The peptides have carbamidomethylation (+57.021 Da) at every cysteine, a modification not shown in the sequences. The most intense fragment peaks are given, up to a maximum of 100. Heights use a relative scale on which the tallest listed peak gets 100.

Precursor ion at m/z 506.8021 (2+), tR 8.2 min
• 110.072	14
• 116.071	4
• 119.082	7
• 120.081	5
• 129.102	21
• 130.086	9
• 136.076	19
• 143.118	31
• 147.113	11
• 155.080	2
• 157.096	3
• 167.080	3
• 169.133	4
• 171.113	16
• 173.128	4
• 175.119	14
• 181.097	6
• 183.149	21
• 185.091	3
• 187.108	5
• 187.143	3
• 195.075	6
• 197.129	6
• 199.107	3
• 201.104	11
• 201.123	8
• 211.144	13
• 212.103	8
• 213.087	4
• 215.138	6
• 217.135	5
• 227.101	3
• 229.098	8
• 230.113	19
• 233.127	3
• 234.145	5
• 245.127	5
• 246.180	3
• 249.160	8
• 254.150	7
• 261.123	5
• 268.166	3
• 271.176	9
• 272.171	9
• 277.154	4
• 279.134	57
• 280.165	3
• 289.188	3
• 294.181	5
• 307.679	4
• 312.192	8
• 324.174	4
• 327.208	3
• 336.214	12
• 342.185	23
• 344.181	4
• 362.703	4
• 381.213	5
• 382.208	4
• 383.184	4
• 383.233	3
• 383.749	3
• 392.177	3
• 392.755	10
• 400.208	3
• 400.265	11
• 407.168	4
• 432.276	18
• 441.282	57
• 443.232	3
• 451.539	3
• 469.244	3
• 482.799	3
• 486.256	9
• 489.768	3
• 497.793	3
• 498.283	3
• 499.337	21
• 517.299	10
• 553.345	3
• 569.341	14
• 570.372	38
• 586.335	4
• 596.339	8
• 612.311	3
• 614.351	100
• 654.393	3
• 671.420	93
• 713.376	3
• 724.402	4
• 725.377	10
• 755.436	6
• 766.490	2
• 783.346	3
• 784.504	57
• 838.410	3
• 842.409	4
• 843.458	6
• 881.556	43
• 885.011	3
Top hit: MPLTAVKPR
Reliability: 99%
Molecular formula: C45H81N13O11S
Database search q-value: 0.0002
Protein's organism: Saccharomyces cerevisiae
Termini: one end was not made by the enzyme
Residues the ladder does not order: none
Fragment annotation: 175.119 (y1), 272.171 (y2), 400.265 (y3), 499.337 (y4), 570.372 (y5), 671.420 (y6), 336.214 (y6++), 784.504 (y7), 392.755 (y7++), 881.556 (y8), 441.282 (y8++), 229.098 (b2), 342.185 (b3), 443.232 (b4), 553.345 (y5-NH3), 654.393 (y6-NH3), 327.208 (y6-H2O++), 766.490 (y7-H2O), 383.749 (y7-H2O++), 432.276 (y8-H2O++), 324.174 (b3-H2O), 724.402 (b7-NH3), 362.703 (b7-NH3++), 201.104 (a2), 497.793 (precursor-H2O++), 143.118 (internal AV-CO), 171.113 (internal AV), 183.149 (internal PL-CO), 187.143 (internal LT-CO), 197.129 (internal LT-H2O), 211.144 (internal PL), 215.138 (internal LT), 294.181 (internal PLT-H2O), 312.192 (internal PLT)

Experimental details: The sample analysed here came from Saccharomyces cerevisiae. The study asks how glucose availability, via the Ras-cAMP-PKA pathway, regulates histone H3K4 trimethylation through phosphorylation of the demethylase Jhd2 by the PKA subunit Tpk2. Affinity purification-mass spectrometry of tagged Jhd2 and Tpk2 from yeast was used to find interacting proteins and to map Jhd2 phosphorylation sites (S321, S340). Conditions of this sample: material: affinity-purified protein complexes from cell lysate; medium: YPD rich medium; time: grown to OD600 1.0; extract: anti-FLAG or IgG bead affinity purification, on-bead trypsin digest. The protease used was trypsin. The mass spectrometer used was Q Exactive HF, with HCD as the fragmentation method.